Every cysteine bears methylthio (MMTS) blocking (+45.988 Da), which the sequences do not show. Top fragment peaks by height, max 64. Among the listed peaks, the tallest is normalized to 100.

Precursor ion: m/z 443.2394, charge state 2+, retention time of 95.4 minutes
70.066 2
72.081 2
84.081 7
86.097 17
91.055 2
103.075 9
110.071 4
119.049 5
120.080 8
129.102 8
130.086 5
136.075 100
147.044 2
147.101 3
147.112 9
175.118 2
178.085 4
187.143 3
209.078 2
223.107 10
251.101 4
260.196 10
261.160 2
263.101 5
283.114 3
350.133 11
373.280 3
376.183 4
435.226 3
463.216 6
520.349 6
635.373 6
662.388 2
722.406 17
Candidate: YSDFLLK 99%
Mods: none
Precursor mass error: -0.1 ppm
Bonds covered: 6 of 6
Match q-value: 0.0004
From protein: Protein ERP2 (ERP2, P39704)
Protein's organism: Saccharomyces cerevisiae
Order not shown by the fragments: none
Fragment ions:
mz,ion
84.081,immonium K-NH3
86.097,immonium L/I
120.080,immonium F
129.102,y1-H2O
130.086,y1-NH3
136.075,immonium Y
147.112,y1
223.107,a2
251.101,b2
260.196,y2
261.160,int FL
263.101,int DF
350.133,int SDF
373.280,y3
376.183,int DFL
463.216,int SDFL
520.349,y4
635.373,y5
722.406,y6

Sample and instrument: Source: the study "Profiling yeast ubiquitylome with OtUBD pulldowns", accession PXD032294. Sample: Saccharomyces cerevisiae. Sample conditions: material: whole cell lysate, affinity pulldown eluate; medium: YPD; time: mid-exponential phase. Digest: trypsin. What were the spectra measured on? Q Exactive.